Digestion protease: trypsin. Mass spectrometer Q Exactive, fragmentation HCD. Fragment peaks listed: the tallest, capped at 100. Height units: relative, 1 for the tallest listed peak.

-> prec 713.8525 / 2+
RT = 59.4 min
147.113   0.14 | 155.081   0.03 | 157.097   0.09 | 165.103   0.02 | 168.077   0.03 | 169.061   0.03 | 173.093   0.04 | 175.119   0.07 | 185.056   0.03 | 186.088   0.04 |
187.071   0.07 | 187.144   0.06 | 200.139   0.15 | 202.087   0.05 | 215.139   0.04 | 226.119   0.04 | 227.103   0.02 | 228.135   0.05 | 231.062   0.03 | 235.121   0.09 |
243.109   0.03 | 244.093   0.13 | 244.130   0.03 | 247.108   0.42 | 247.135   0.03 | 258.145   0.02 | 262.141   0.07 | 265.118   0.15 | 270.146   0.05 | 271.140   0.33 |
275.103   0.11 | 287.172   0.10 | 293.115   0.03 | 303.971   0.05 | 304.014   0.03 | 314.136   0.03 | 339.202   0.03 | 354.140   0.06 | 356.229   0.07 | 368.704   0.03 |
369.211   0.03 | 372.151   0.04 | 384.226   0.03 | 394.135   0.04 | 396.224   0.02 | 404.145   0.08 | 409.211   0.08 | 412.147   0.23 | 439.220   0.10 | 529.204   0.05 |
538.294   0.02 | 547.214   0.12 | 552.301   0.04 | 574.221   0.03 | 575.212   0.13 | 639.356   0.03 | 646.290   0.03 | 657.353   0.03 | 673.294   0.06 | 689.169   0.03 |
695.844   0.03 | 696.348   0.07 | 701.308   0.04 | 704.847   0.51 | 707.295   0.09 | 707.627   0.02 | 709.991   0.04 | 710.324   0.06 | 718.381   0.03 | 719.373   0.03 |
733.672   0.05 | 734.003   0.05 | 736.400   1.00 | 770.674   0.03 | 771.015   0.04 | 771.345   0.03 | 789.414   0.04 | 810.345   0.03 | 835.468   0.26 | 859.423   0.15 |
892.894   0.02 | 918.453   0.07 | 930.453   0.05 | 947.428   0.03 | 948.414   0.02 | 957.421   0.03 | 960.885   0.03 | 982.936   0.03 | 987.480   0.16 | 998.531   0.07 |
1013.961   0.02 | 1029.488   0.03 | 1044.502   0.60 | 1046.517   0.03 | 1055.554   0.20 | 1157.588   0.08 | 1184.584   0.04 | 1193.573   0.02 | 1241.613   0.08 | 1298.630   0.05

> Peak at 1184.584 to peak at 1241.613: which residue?
The gap comes to 57.029. The residue that fits is glycine (G), residue mass 57.021.

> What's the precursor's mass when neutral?
The m/z less the proton mass (1.00728), all multiplied by 2, is 1425.690 Da.

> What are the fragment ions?
175.119 [y1+], 538.294 [y4+], 736.400 [y6+], 368.704 [y6++], 835.468 [y7+], 998.531 [y8+], 1055.554 [y9+], 1184.584 [y10+], 1241.613 [y11+], 1298.630 [y12+], 186.088 [b2+], 243.109 [b3+], 372.151 [b4+], 718.381 [y6-H2O+], 719.373 [y6-NH3+], 168.077 [b2-H2O+], 169.061 [b2-NH3+], 354.140 [b4-H2O+], 412.147 [b5-NH3+], 574.221 [b6-H2O+], 575.212 [b6-NH3+], 673.294 [b7-H2O+], 704.847 [p-H2O++], 244.093 [GGE internal]

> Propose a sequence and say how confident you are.
QGGEGYVPTSYLR (high, 99%)

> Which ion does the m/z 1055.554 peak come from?
The m/z 1055.554 peak is y9+, meaning the last 9 residues (GYVPTSYLR), charge 1+.

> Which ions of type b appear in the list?
b2, b3 and b4.

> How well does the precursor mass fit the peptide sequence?
The m/z should be 713.8517 in theory, so the error is +1.1 ppm.

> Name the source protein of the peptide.
Thyroid hormone receptor interactor 10 (TRIP10, A2VDU0), residues 587 to 599.